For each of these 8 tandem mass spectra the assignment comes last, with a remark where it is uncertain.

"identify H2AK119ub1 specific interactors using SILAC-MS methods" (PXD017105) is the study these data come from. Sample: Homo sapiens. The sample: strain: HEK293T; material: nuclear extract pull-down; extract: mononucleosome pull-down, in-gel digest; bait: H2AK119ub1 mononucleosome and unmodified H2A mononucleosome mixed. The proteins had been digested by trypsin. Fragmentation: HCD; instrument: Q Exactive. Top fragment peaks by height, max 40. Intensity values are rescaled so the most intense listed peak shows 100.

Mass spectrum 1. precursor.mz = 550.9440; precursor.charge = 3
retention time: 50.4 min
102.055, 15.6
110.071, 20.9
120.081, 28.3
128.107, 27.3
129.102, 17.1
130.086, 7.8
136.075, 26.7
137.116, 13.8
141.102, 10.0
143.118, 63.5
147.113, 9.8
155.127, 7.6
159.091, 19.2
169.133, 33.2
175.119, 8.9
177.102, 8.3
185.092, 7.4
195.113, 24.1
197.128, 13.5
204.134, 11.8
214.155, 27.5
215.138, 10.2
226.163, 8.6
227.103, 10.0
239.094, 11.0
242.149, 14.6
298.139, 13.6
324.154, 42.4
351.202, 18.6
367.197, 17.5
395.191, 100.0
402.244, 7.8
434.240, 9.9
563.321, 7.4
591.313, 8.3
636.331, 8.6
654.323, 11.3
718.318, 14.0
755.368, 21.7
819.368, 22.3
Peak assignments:
147.113,y1 +K
204.134,y2 +G
351.202,y3 +F
718.318,y6 +GYM(ox)
819.368,y7 +T
242.149,b2 +(cam)-IA
636.331,b6
129.102,y1-H2O
130.086,y1-NH3
434.240,y4-CH4SO
654.323,y6-CH4SO
755.368,y7-CH4SO
143.118,a1
214.155,a2
298.139,internal-PEA
324.154,internal-PPE
395.191,internal-APPE
591.313,internal-PPEAPV
102.055,E immonium
120.081,F immonium
136.075,Y immonium
First choice: (cam)-IAPPEAPVTGYM(ox)FGK
Estimated confidence: 0.65
Competing matches: something unlisted, probability 0.35

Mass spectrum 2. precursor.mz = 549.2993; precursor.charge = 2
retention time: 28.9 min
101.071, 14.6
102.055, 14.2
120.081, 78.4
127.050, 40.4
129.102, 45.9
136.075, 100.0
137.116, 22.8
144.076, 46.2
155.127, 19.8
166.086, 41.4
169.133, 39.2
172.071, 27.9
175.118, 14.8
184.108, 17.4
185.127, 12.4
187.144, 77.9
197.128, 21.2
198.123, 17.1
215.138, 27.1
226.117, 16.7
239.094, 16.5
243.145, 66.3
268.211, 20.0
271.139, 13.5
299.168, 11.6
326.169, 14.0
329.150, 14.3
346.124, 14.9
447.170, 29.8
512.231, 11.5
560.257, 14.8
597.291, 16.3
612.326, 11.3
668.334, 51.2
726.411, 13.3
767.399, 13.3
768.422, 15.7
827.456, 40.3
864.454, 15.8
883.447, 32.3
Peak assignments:
185.127,y1 +R(+10)
299.168,y2 +N
612.326,y5 +LAE
883.447,y8 +AAE
215.138,b2 +TI
197.128,b2-H2O
187.144,a2
102.055,E immonium
First choice: TIAAELAENR(+10)
Estimated confidence: 0.30
Competing matches: something unlisted, probability 0.70

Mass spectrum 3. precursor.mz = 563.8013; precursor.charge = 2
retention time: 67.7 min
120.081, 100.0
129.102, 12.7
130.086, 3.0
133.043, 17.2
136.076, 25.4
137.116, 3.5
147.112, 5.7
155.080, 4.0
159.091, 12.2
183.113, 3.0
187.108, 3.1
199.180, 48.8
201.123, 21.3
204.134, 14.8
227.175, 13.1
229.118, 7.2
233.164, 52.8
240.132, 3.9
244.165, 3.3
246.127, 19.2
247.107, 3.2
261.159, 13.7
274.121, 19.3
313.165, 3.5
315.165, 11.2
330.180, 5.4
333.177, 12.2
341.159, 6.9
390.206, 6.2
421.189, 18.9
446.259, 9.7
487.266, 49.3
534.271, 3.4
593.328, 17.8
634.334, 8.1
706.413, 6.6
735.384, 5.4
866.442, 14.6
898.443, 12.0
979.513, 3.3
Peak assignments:
147.112,y1 +K
333.177,y2 +E(cam)
446.259,y3 +L
593.328,y4 +F
706.413,y5 +I
866.442,y6 +C(cam)
261.159,b2 +FL
421.189,b3 +C(cam)
534.271,b4 +I
129.102,y1-H2O
130.086,y1-NH3
315.165,y2-H2O
233.164,a2
246.127,internal-LC(cam)-CO
274.121,internal-LC(cam)
120.081,F immonium
133.043,C(cam) immonium
First choice: FLC(cam)IFLE(cam)K
Estimated confidence: 0.75
Competing matches: something unlisted, probability 0.25

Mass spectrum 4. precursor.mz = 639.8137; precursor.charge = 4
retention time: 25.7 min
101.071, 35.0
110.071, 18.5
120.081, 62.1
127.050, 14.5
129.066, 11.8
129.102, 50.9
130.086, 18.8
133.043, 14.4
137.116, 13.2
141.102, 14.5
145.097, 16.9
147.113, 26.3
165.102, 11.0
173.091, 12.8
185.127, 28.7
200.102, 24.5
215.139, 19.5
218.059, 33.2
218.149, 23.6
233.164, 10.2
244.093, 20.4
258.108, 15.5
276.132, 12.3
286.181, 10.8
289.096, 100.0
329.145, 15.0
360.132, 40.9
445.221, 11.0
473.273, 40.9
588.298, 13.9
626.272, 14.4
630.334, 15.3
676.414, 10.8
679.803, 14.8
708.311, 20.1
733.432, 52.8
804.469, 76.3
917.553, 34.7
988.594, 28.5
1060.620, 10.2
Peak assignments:
147.113,y1 +K
218.149,y2 +A
473.273,y5 +GPT
588.298,y6 +D
708.311,y12(2+)
129.102,b2(2+) +KK
130.086,y1-NH3
329.145,internal-AQE
101.071,Q immonium
110.071,H immonium
120.081,F immonium
First choice: KKDQVTAQEIFQDNH(cam)EDGPTAK
Estimated confidence: 0.10
Competing matches: KKDQVTAQEIFQD(cam)NHEDGPTAK, probability 0.05; KKDQVTAQEIFQDNHE(cam)DGPTAK, probability 0.05; KKD(cam)QVTAQEIFQDNHEDGPTAK, probability 0.05; something unlisted, probability 0.75
The doubt is over which residue is modified.

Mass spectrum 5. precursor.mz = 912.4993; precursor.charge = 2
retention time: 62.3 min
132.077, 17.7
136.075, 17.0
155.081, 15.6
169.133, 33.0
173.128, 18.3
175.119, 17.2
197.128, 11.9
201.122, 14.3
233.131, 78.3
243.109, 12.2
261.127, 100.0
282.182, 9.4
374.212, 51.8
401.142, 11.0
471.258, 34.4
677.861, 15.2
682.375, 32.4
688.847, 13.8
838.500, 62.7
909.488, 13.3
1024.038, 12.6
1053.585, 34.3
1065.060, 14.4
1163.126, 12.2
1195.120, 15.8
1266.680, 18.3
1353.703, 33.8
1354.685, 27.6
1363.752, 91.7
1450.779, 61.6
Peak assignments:
838.500,y8
1053.585,y10 +SQ
1266.680,y13 +GGV
1363.752,y14 +P
682.375,y14(2+)
1450.779,y15 +S
261.127,b2 +M(ox)L
374.212,b3 +L
197.128,b2-CH4SO
233.131,a2
155.081,internal-PG
173.128,internal-LS-CO
201.122,internal-LS
First choice: M(ox)LLSPGGVSQPLTASLAR(+10)
Estimated confidence: 0.90
Competing matches: -
Calculated monoisotopic mass: 1822.9850 Da
Cleavages seen: 6 of 17
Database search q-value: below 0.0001
Protein's organism: Homo sapiens

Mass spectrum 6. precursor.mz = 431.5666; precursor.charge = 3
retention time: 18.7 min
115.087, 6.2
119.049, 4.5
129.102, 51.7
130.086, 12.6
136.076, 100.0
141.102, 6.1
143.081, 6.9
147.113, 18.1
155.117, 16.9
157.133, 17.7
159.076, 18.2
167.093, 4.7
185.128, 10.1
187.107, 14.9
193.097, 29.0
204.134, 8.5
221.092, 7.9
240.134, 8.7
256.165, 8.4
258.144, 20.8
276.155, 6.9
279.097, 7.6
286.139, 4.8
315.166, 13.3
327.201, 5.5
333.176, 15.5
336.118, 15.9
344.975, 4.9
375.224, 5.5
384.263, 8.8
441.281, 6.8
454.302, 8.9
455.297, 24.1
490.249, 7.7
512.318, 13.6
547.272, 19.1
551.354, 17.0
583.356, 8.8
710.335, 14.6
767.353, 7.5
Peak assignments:
147.113,y1 +K
276.155,y2 +E
375.224,y3 +V
547.272,y4 +D(cam)
710.335,y5 +Y
767.353,y6 +G
384.263,b4
455.297,b5 +A
583.356,b7 +AG
129.102,y1-H2O
130.086,y1-NH3
258.144,y2-H2O
115.087,internal-AA-CO
143.081,internal-AA
157.133,internal-AL-CO
185.128,internal-AL
193.097,internal-GY-CO
221.092,internal-GY
256.165,internal-ALA
327.201,internal-ALAA
336.118,internal-YD(cam)
136.076,Y immonium
First choice: KALAAAGYD(cam)VEK
Estimated confidence: 0.30
Competing matches: (cam)-KALAAAGYDVEK, probability 0.30; K(cam)ALAAAGYDVEK, probability 0.10; something unlisted, probability 0.30
The doubt is over which residue is modified.

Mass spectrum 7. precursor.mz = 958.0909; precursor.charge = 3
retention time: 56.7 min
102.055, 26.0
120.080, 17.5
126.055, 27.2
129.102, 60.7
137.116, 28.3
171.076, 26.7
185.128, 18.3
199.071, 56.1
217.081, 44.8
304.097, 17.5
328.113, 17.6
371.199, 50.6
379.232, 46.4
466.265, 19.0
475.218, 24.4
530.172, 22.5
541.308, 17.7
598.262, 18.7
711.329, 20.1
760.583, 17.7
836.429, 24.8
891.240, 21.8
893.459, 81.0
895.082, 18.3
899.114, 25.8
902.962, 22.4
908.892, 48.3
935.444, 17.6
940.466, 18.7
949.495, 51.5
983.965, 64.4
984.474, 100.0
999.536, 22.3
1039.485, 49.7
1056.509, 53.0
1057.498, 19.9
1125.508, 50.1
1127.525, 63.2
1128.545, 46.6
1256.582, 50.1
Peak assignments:
185.128,y1 +R(+10)
379.232,y3 +PP
466.265,y4 +S
836.429,y7 +PC(cam)L
893.459,y8 +G
1056.509,y9 +Y
1256.582,y11 +EA
935.444,y16(2+)
983.965,y17(2+) +P
217.081,b2 +ES
908.892,b16(2+)
1039.485,y9-NH3
199.071,b2-H2O
328.113,b3-H2O
530.172,b5-H2O
102.055,a1
598.262,internal-PFDTH
120.080,F immonium
984.474,y17(2+) M+1
First choice: ESEDSETQPFDTHLEAYGPC(cam)LSPPR(+10)
Estimated confidence: 0.90
Competing matches: -
Calculated monoisotopic mass: 2871.2533 Da
Cleavages seen: 10 of 24
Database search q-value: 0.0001
Protein's organism: Homo sapiens

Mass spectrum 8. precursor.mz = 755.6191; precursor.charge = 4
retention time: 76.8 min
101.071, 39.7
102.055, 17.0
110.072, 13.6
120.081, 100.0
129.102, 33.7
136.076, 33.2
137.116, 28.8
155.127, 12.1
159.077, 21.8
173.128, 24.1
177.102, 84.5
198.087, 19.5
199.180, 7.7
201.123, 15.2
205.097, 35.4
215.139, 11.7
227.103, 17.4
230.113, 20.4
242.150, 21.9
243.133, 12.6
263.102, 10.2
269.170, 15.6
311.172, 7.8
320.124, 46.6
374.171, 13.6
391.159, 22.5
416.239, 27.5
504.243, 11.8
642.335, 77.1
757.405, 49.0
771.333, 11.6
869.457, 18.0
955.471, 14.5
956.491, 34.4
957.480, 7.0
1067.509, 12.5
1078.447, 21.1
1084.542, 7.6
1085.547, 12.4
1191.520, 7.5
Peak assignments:
155.127,y1 +K(+8)
269.170,y2 +N
416.239,y3 +F
642.335,y5 +PE
869.457,y7 +LN
956.491,y8 +S
1084.542,y9 +Q
205.097,b2 +GF
320.124,b3 +D
391.159,b4 +A
504.243,b5 +L
137.116,y1-H2O
1067.509,y9-NH3
177.102,a2
173.128,internal-SL-CO
201.123,internal-SL
215.139,internal-EI-CO
227.103,internal-PE
242.150,internal-LQ
243.133,internal-EI
263.102,internal-FD
374.171,internal-PEF
101.071,Q immonium
102.055,E immonium
110.072,H immonium
120.081,F immonium
136.076,Y immonium
First choice: GFDALQYQEHLDYEIIQSLNPEFNK(+8)
Estimated confidence: 0.90
Competing matches: -
Calculated monoisotopic mass: 3018.4491 Da
Cleavages seen: 11 of 24
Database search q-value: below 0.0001
Protein's organism: Homo sapiens